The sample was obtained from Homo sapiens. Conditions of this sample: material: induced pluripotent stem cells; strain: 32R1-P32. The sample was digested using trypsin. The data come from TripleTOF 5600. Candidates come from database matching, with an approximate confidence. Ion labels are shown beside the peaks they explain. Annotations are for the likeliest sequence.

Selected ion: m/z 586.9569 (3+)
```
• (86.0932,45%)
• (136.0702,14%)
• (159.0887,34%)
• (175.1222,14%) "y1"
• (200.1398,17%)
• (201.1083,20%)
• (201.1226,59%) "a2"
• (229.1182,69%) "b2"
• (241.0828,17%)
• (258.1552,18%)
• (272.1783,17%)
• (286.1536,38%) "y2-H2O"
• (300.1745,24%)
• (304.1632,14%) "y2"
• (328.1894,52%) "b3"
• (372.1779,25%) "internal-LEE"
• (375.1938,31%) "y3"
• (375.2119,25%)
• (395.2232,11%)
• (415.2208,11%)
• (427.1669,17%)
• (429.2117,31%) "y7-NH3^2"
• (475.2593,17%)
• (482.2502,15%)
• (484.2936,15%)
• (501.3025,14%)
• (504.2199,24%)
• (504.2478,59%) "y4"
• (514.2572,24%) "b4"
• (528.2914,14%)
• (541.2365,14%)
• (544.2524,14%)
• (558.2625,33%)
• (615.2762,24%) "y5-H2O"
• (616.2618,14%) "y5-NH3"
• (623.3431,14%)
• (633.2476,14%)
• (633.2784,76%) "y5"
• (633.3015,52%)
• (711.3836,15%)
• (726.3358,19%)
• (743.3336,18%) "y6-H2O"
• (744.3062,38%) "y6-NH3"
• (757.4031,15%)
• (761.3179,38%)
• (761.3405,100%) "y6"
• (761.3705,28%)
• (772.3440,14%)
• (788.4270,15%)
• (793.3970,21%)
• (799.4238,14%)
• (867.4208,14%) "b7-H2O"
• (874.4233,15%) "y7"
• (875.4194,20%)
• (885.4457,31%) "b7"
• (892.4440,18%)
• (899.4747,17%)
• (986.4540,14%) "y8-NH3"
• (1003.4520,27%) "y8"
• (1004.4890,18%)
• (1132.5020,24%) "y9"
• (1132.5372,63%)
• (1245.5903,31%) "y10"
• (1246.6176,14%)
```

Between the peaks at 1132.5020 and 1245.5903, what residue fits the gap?
A difference of 113.0883 is observed; it matches leucine or isoleucine (L/I), residue mass 113.0841.

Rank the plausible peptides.
DLVWLEEIQEEAER
Assignment confidence: 99%

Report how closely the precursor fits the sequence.
The m/z should be 586.9563 in theory, so the error is +1.0 ppm.

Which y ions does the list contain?
y1, y2, y3, y4, y5, y6, y7, y8, y9 and y10.

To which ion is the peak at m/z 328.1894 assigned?
The annotation at m/z 328.1894 is b3, which stands for the first 3 residues (DLV), charge 1+.